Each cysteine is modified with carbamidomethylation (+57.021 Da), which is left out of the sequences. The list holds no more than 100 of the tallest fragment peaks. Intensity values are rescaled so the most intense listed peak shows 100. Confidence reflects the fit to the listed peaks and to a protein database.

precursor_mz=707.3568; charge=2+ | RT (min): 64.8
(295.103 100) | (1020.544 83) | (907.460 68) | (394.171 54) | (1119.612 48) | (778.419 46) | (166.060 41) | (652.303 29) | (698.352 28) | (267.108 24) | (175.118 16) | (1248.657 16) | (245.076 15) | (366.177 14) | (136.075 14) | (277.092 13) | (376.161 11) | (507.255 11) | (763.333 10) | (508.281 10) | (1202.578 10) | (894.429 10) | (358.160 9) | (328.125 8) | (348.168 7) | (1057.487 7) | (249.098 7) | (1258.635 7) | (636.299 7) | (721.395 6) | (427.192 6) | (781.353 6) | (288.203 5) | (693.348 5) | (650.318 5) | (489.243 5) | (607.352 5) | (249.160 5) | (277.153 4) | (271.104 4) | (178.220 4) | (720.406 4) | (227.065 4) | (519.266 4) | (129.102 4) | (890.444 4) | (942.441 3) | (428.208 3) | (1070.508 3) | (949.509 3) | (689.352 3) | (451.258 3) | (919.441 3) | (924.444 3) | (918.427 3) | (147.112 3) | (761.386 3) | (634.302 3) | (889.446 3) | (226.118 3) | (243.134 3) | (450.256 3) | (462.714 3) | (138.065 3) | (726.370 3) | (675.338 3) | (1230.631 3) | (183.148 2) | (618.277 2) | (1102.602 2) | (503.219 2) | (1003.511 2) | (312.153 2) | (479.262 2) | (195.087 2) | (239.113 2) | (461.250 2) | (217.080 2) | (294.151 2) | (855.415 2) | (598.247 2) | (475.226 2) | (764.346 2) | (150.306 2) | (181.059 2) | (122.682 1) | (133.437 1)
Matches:
1) [Formyl]-HEVLEGNVGYLR	90%
Mods: formylation on the N-terminus; Formula: C62H96N18O20; Precursor mass error: -4.1 ppm; Intensity explained: 72%; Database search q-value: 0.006; From protein: Retinol-binding protein 3 (RBP3, P10745); Order not shown by the fragments: G9-Y10
Marked peaks: {"y1": 175.118, "y2": 288.203, "y4": 508.281, "y5": 607.352, "y6": 721.395, "y7": 778.419, "y8": 907.460, "y9": 1020.544, "y10": 1119.612, "y11": 1248.657, "b1": 166.060, "b2": 295.103, "b3": 394.171, "b4": 507.255, "b5": 636.299, "y7-NH3": 761.386, "y8-H2O": 889.446, "y9-NH3": 1003.511, "b2-H2O": 277.092, "b3-H2O": 376.161, "b4-H2O": 489.243, "a1": 138.065, "a2": 267.108, "a3": 366.177, "a4": 479.262, "precursor-H2O²⁺": 698.352, "internal-LE": 243.134, "internal-YL-CO": 249.160, "internal-YL": 277.153, "immonium Y": 136.075}

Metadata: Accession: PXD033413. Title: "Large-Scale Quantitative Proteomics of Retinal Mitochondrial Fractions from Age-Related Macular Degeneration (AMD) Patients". organism=Homo sapiens. Conditions of this sample: material: retinal pigment epithelium, organelle-enriched fraction; clinical group: early AMD (Minnesota Grading System stage 2). The digesting enzyme was trypsin. Instrument | Orbitrap Fusion Lumos.